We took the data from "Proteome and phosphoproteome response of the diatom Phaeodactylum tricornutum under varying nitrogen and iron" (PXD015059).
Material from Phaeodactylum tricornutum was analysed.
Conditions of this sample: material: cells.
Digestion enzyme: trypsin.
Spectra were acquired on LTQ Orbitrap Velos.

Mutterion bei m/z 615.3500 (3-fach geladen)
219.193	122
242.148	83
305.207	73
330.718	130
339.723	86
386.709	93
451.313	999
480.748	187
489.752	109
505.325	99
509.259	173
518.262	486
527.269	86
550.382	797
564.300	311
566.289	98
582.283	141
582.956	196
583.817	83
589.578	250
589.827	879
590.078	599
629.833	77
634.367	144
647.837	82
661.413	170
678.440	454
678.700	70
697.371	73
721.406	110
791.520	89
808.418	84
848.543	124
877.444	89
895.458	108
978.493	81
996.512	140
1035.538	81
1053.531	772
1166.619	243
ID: [iTRAQ8plex]-SIESSSTGLQVK[iTRAQ8plex] (prob. 90%)
Modified residues: an iTRAQ 8-plex tag on the N-terminus and an iTRAQ 8-plex tag on K12
Molecular formula: C65[13C]14H138N20[15N]2O27
Calculated mass: 1843.0512 Da
Explained intensity: 51%
Backbone bonds with an ion: 10 of 11
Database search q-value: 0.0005
Precursor neutral mass: 1843.028 Da
Stretches of unproven order: S1-I2
What each peak is:
y1	451.31
y2	550.38
y3	678.44
y3++	339.72
y4	791.52
y5	848.54
b2	505.33
b3	634.37
b4	721.41
b5	808.42
b6	895.46
b7	996.51
b8	1053.53
b9	1166.62
y3-NH3	661.41
b6-H2O	877.44
b7-H2O	978.49
int(LQ)	242.15